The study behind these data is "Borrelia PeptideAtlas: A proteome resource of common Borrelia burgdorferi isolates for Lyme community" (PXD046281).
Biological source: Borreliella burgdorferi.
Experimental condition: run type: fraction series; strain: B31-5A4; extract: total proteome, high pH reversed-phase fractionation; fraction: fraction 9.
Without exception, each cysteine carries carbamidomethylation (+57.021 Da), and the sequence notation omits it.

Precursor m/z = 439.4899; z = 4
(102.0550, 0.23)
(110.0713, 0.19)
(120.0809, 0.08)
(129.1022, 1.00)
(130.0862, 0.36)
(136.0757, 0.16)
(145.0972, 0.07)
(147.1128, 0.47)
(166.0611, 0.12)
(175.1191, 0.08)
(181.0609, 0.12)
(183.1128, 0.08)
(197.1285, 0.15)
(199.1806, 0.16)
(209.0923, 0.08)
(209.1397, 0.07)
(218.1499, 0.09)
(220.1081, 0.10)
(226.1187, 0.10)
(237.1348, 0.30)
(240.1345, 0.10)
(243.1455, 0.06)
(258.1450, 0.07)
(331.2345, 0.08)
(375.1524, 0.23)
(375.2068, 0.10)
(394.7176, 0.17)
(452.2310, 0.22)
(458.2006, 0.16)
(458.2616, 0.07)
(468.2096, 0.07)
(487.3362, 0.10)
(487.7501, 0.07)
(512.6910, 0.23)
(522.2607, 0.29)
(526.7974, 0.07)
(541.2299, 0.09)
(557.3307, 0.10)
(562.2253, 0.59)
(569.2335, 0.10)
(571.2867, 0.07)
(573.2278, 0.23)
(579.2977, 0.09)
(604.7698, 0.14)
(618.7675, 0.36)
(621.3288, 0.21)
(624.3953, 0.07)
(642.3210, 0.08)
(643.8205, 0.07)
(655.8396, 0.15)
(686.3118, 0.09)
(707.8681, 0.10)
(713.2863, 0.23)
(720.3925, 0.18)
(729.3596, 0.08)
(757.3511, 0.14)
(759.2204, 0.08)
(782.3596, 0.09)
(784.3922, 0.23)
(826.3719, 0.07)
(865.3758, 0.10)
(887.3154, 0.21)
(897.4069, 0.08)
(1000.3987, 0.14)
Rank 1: ILNKETGSKYVEM[Oxidation]VK 0.99
Modified residues: oxidation on M13
Molecular formula: C77H131N19O25S
Calculated monoisotopic mass: 1753.9284 Da
Matched intensity: 40%
Order not fixed by the main ion series: I1-N3, T6-K9, E12-V14
Assigned peaks:
y1-H2O	129.1022
y1	147.1128
y1-NH3	130.0862
y4	522.2607
imm(E)	102.0550
y6	784.3922
internal ETGS	375.1524
y5	621.3288
y6-CH4SO	720.3925
a2	199.1806
imm(Y)	136.0757
y12^2	707.8681
y5-CH4SO	557.3307
y3-H2O	375.2068
y10^2	579.2977
y4-CH4SO	458.2616
y11^2	643.8205